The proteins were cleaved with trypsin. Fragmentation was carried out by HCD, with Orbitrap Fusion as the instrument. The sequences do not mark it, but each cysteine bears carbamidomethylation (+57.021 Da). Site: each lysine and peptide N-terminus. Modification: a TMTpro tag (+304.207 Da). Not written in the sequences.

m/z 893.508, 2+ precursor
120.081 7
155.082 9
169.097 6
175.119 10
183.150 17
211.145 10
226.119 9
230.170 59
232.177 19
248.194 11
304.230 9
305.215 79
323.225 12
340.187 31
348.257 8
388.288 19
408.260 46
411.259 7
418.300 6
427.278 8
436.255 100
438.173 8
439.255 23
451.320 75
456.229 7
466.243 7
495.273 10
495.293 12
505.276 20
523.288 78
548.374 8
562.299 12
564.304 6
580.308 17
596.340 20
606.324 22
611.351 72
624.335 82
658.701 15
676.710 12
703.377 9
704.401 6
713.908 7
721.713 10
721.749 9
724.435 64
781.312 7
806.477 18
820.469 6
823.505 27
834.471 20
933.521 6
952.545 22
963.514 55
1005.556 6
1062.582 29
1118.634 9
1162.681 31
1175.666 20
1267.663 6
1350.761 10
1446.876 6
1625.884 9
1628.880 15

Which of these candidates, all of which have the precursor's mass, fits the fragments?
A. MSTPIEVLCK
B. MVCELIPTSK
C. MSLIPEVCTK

Best fit: A
b and y ion matches: 14 for A, 3 for B and 4 for C.

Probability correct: 99%
Identified fragments: int. PI-CO at 183.150; int. PI at 211.145; whole tag at 305.215; int. PIE at 340.187; a_1 at 408.260; b_1 at 436.255; int. PIEV at 439.255; y_1 at 451.320; a_2 at 495.293; b_2-H2O at 505.276; b_2 at 523.288; a_3 at 596.340; b_3-H2O at 606.324; y_2 at 611.351; b_3 at 624.335; b_4-H2O at 703.377; y_3 at 724.435; y_4-NH3 at 806.477; y_4 at 823.505; b_5 at 834.471; y_5 at 952.545; b_6 at 963.514; b_7 at 1062.582; y_7 at 1162.681; b_8 at 1175.666; y_9 at 1350.761